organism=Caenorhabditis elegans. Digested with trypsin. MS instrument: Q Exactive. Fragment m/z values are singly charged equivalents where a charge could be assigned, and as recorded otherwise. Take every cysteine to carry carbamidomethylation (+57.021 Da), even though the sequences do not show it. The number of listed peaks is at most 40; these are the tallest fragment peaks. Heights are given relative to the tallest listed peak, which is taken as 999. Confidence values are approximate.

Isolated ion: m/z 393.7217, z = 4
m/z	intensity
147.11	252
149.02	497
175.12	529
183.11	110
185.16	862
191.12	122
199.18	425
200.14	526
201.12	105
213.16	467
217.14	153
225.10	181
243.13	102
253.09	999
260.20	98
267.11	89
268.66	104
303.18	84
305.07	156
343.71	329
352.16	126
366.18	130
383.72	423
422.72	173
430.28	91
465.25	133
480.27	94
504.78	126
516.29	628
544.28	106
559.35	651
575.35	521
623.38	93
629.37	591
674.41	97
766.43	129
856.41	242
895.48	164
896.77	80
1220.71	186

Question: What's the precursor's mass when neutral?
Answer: From (m/z − 1.00728) × 4 we get 1570.858 Da.

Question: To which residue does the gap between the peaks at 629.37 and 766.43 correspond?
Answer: Observed 137.06, residue mass 137.06, matched to histidine (H).

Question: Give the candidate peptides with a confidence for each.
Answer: {"VDHLVIEHINVQR": 0.99}

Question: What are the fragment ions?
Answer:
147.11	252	n/a
149.02	497	n/a
175.12	529	y1
183.11	110	n/a
185.16	862	n/a
191.12	122	n/a
199.18	425	n/a
200.14	526	n/a
201.12	105	n/a
213.16	467	n/a
217.14	153	n/a
225.10	181	n/a
243.13	102	n/a
253.09	999	n/a
260.20	98	n/a
267.11	89	n/a
268.66	104	n/a
303.18	84	y2
305.07	156	n/a
343.71	329	n/a
352.16	126	b3
366.18	130	int(DHL)
383.72	423	y6^2
422.72	173	n/a
430.28	91	n/a
465.25	133	b4
480.27	94	n/a
504.78	126	y8^2
516.29	628	y4
544.28	106	n/a
559.35	651	n/a
575.35	521	n/a
623.38	93	n/a
629.37	591	y5
674.41	97	n/a
766.43	129	y6
856.41	242	n/a
895.48	164	y7
896.77	80	n/a
1220.71	186	y10

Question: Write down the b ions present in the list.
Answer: b3 and b4.